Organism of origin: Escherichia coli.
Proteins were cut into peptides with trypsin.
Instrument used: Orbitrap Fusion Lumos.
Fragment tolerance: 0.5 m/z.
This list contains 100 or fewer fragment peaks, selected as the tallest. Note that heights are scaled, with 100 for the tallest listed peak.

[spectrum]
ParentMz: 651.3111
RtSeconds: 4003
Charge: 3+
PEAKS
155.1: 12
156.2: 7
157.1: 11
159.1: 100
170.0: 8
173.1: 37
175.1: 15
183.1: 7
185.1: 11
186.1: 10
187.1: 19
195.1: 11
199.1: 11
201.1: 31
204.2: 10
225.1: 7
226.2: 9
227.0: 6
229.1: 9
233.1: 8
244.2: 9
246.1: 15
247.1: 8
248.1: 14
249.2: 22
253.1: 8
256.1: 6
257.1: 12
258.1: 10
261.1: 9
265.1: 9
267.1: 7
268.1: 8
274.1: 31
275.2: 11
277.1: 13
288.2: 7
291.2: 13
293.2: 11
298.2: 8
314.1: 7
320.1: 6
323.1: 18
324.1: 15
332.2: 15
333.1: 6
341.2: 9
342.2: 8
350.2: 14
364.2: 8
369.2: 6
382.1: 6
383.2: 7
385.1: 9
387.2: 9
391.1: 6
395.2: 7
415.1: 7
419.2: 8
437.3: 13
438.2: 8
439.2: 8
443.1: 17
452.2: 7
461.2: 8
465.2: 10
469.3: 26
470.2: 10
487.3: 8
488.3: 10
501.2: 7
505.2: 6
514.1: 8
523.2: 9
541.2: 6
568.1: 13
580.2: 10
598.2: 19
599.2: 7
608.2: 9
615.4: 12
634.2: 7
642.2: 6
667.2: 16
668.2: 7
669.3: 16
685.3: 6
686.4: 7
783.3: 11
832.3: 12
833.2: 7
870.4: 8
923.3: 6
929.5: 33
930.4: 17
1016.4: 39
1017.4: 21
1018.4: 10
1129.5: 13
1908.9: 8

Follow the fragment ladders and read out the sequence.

Precursor neutral mass is 1950.911 Da (m/z 651.3111, charge state 3+).

For the y series, read from the C-terminus and start from water plus a proton (19.018):
y2 275.2: +256.2 = tentatively K/Q + K/Q
y3 332.2: +57.0 = G
y4 469.3: +137.1 = H
y5 598.2: +128.9 = E
y6 669.3: +71.1 = A
y7 832.3: +163.0 = Y
y8 929.5: +97.2 = P
y9 1016.4: +86.9 = S
y10 1129.5: +113.1 = L/I
How far from the last y ion to MH+? 822.4 = residues left unassigned

For the b series, read from the N-terminus and start from a proton (1.007):
b2 201.1: +200.1 = a gap that fits A + E, or L/I + S, or T + V (order open)
b3 387.2: +186.1 = W

Given the precursor mass, the b ion at 387.2 and the y ion at 1129.5 break bonds that are 436.2 apart: residues left unassigned

These steps get as far as [200.1]W[436.2]LSPYAEHG[256.2], leaving the gaps open. Each L may be isoleucine.

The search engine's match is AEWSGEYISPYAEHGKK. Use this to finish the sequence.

Gap 200.1 -> AE (200.080)
Gap 436.2 -> SGEY (436.159)
Gap 256.2 -> KK (256.190)
Calculated mass 1950.911 Da; observed 1950.911 Da.

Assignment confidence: 99%
Annotated peaks:
159.1 → imm(W)
173.1 → a(2)
183.1 → b(2)-H2O
201.1 → b(2)
257.1 → y(2)-H2O
275.2 → y(2)
314.1 → y(3)-H2O
332.2 → y(3)
369.2 → b(3)-H2O
387.2 → b(3)
452.2 → y(4)-NH3
465.2 → y(8) 2+
469.3 → y(4)
470.2 → y(4) M+1
580.2 → y(5)-H2O
598.2 → y(5)
599.2 → y(5) M+1
669.3 → y(6)
783.3 → y(14) 2+
832.3 → y(7)
833.2 → y(7) M+1
929.5 → y(8)
930.4 → y(8) M+1
1016.4 → y(9)
1017.4 → y(9) M+1
1129.5 → y(10)